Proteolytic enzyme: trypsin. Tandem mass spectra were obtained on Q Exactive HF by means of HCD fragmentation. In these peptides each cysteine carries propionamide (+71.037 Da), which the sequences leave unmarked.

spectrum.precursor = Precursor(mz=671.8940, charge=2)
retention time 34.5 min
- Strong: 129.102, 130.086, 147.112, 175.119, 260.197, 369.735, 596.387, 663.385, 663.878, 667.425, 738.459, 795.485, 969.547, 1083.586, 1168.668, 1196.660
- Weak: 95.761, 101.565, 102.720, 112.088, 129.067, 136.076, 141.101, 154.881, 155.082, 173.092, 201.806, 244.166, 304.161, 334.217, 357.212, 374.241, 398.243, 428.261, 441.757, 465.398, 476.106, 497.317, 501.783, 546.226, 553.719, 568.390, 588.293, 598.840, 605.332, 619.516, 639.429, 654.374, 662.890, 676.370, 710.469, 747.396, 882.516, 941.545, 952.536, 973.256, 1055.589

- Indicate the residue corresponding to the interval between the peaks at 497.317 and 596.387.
  The distance between the peaks is 99.070, which fits the residue mass of valine (V), 99.068.

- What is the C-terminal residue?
  K (lysine).

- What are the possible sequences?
    RVIQVAAGSSNLK (99%)

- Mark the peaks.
  147.112 [y1], 260.197 [y2], 374.241 [y3], 605.332 [y6], 676.370 [y7], 747.396 [y8], 497.317 [b4], 596.387 [b5], 667.425 [b6], 334.217 [b6^2], 738.459 [b7], 369.735 [b7^2], 795.485 [b8], 398.243 [b8^2], 882.516 [b9], 441.757 [b9^2], 969.547 [b10], 1083.586 [b11], 1196.660 [b12], 598.840 [b12^2], 129.102 [y1-18], 130.086 [y1-17], 357.212 [y3-17], 588.293 [y6-17], 1168.668 [y12-18], 952.536 [b10-17], 568.390 [a5], 639.429 [a6], 710.469 [a7], 941.545 [a10], 1055.589 [a11], 662.890 [p-18^2], 663.385 [p-17^2], 129.067 [int. AG], 112.088 [Imm-R-17]